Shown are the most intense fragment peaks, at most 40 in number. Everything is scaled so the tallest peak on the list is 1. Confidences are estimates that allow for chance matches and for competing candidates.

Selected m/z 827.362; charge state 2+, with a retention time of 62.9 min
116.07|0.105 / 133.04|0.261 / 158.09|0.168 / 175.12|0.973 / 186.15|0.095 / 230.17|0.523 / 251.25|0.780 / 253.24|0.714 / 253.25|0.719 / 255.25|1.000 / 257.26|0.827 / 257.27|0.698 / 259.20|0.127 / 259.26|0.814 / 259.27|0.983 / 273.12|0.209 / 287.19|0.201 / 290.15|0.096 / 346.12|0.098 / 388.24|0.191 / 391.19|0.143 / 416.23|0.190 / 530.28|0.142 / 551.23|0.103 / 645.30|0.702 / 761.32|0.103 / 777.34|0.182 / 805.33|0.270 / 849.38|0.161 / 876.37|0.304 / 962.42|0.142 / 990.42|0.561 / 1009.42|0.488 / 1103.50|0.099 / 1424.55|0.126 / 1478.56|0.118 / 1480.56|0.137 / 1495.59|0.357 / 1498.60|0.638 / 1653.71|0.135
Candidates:
- [TMT6plex]-GENDC[Carbamidomethyl]ANLC[Carbamidomethyl]TDR: confident
Explained intensity: 45%; Bond coverage: 11 of 11; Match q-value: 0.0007; Protein match: Mitochondrial import inner membrane translocase subunit (MGAL_10B028510, A0A8B6GU60); Precursor neutral mass: 1652.709 Da; Order not shown by the fragments: none
Annotated peaks: [(133.04, "immonium C(cam)"), (158.09, "y1-NH3"), (175.12, "y1"), (230.17, "tag ion"), (259.20, "a1"), (273.12, "y2-NH3"), (287.19, "b1"), (290.15, "y2"), (346.12, "internal-C[Carbamidomethyl]AN"), (388.24, "a2"), (391.19, "y3"), (416.23, "b2"), (530.28, "b3"), (551.23, "y4"), (645.30, "b4"), (761.32, "y6-NH3"), (777.34, "a5"), (805.33, "b5"), (849.38, "y7"), (876.37, "b6"), (962.42, "a7"), (990.42, "b7"), (1009.42, "y8"), (1103.50, "b8"), (1653.71, "parent")]

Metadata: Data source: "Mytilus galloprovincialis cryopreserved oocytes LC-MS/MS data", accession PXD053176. The sample was prepared from Mytilus galloprovincialis. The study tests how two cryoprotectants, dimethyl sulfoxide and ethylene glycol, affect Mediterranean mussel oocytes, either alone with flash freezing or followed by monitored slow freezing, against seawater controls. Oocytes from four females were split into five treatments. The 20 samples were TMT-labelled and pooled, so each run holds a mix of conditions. The sample: material: oocytes; multiplexed conditions: seawater control, DMSO 1.5 M, ethylene glycol 1.5 M, each cryoprotectant with flash freezing or monitored slow freezing; fraction: 1. Proteolysis: trypsin. Instrument used: LTQ Orbitrap Elite.